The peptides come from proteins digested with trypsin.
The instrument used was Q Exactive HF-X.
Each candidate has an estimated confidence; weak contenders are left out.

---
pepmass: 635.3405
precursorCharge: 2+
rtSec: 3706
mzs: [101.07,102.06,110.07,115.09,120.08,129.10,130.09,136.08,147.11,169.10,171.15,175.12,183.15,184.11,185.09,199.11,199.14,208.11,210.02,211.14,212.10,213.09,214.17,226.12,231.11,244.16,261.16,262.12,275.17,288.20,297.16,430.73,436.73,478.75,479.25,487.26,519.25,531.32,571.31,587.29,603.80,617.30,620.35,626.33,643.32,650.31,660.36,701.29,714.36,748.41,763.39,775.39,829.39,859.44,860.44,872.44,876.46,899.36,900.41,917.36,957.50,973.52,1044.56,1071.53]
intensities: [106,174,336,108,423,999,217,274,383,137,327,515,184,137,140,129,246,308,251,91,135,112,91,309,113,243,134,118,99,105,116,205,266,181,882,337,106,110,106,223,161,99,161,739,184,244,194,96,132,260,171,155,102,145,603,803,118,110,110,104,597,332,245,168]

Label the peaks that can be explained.
175.12: y1 +R | 288.20: y2 +L | 620.35: y5 +NAF | 748.41: y6 +Q | 876.46: y7 +Q | 973.52: y8 +P | 487.26: y8(2+) | 1044.56: y9 +A | 571.31: y10(2+) +P | 226.12: b2 +QP | 297.16: b3 +A | 859.44: y7-NH3 | 478.75: y8-NH3(2+) | 208.11: b2-H2O | 101.07: a1 | 626.33: parent-H2O(2+) | 120.08: immonium F

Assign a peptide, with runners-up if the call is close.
{"QPAPQQNAFLR": "99%"}